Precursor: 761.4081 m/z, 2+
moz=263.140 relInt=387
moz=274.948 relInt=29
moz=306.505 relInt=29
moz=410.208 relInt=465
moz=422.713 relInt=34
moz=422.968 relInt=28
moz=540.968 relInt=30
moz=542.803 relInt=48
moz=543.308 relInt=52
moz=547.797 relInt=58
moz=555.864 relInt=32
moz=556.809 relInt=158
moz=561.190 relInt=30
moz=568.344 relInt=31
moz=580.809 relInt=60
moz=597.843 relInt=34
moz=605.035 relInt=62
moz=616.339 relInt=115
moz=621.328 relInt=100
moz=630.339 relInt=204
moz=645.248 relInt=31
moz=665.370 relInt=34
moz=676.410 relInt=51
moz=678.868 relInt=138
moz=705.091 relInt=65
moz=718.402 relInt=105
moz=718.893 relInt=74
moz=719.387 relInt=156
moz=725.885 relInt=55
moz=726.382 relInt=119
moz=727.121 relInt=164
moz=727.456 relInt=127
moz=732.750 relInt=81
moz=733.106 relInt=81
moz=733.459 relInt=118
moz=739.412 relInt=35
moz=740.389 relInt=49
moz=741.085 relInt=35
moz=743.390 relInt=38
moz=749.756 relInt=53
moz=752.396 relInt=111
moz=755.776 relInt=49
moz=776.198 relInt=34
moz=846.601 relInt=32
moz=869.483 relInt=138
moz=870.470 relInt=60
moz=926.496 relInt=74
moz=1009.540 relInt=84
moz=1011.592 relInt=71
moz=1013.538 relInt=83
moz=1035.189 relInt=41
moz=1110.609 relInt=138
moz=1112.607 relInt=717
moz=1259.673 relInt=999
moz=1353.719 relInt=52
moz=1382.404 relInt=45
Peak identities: b13 1259.673; b12 1112.607; y3 410.208; y2 263.140; b13²⁺ 630.339; b12²⁺ 556.809; b9 869.483; b14²⁺ 678.868; prec-H2O²⁺ 752.396; y9 1009.540; b11 1013.538; b10 926.496; b12-H2O²⁺ 547.797; y14²⁺ 725.885; y13 1353.719
Candidates:
* APGSVTSRLGSVFPF (confidence 99%)
Mods: none | Chemical formula: C70H108N18O20 | Precursor mass error: +1.9 ppm | Explained intensity: 59% | Protein: DnaJ homolog subfamily C member 3 (DNAJC3, Q13217) | Neutral mass: 1520.802 Da

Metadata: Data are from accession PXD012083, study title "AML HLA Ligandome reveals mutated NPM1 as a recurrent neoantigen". Species sampled: Homo sapiens. Sample details: material: peripheral blood mononuclear cells; clinical group: acute myeloid leukemia; extract: HLA-bound peptides (immunoprecipitation). The peptides were analyzed without enzymatic digestion. The experiment used CID for fragmentation.